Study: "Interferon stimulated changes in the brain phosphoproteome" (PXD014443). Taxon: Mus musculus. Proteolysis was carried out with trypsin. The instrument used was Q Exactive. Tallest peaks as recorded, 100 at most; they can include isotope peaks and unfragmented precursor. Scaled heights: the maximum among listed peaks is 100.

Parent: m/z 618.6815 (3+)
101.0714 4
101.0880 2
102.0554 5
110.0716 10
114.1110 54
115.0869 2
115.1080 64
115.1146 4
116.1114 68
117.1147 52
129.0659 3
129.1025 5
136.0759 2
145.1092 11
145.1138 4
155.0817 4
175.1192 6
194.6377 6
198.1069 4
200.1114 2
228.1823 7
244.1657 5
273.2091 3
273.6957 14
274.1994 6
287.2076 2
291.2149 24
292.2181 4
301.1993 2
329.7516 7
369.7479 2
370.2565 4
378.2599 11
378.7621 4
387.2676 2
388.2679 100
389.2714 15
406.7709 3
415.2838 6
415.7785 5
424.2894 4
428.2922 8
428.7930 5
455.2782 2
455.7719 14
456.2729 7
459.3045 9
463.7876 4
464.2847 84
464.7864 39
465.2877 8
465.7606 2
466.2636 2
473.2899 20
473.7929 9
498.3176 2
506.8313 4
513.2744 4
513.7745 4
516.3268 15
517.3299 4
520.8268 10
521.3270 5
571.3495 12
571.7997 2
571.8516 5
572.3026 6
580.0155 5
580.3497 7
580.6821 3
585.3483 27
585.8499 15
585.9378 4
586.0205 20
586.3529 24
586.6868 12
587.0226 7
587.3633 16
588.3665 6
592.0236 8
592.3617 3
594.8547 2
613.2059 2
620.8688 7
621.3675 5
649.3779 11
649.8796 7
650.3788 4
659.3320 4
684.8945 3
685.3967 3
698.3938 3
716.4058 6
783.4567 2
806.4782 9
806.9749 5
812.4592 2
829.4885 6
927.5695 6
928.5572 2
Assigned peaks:
291.2149 → y1 +K[iTRAQ4plex]
388.2679 → y2 +P
194.6377 → y2²⁺
459.3045 → y3 +A
516.3268 → y4 +G
716.4058 → y6 +EA
829.4885 → y7 +L
287.2076 → b2²⁺ +[iTRAQ4plex]-RK[iTRAQ4plex]
513.2744 → b6²⁺
370.2565 → y2-H2O
498.3176 → y4-H2O
698.3938 → y6-H2O
812.4592 → y7-NH3
378.2599 → b4-H3PO4²⁺
406.7709 → b5-H3PO4²⁺
927.5695 → b6-H3PO4
464.2847 → b6-H3PO4²⁺
520.8268 → b7-H3PO4²⁺
585.3483 → b8-H3PO4²⁺
620.8688 → b9-H3PO4²⁺
649.3779 → b10-H3PO4²⁺
684.8945 → b11-H3PO4²⁺
586.0205 → prec-H3PO4³⁺
101.0714 → int(AG-CO)
129.0659 → int(AG)
102.0554 → imm E
145.1092 → cleaved tag
114.1110 → reporter
115.1080 → reporter
115.1146 → reporter
116.1114 → reporter
117.1147 → reporter
292.2181 → y1 13C
378.7621 → b4-H3PO4²⁺ 13C
389.2714 → y2 13C
464.7864 → b6-H3PO4²⁺ 13C
465.2877 → b6-H3PO4²⁺ 13C2
513.7745 → b6²⁺ 13C
517.3299 → y4 13C
521.3270 → b7-H3PO4²⁺ 13C
585.8499 → b8-H3PO4²⁺ 13C
586.3529 → prec-H3PO4³⁺ 13C
586.6868 → prec-H3PO4³⁺ 13C2
587.0226 → prec-H3PO4³⁺ 13C3
621.3675 → b9-H3PO4²⁺ 13C
649.8796 → b10-H3PO4²⁺ 13C
650.3788 → b10-H3PO4²⁺ 13C2
685.3967 → b11-H3PO4²⁺ 13C
Assignment: [iTRAQ4plex]-RK[iTRAQ4plex]LS[Phospho]GDLEAGAPK[iTRAQ4plex] (confident, 99%)
PTMs: an iTRAQ 4-plex tag on the N-terminus, an iTRAQ 4-plex tag on K2, phosphorylation on S4 and an iTRAQ 4-plex tag on K13; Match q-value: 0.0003; From protein: Treacle protein (Tcof1, O08784); Location: 1188-1200; Taxon: Mus musculus; Observed mass: 1853.023 Da; Residues the ladder does not order: R1-K2, L3-D6, E8-A9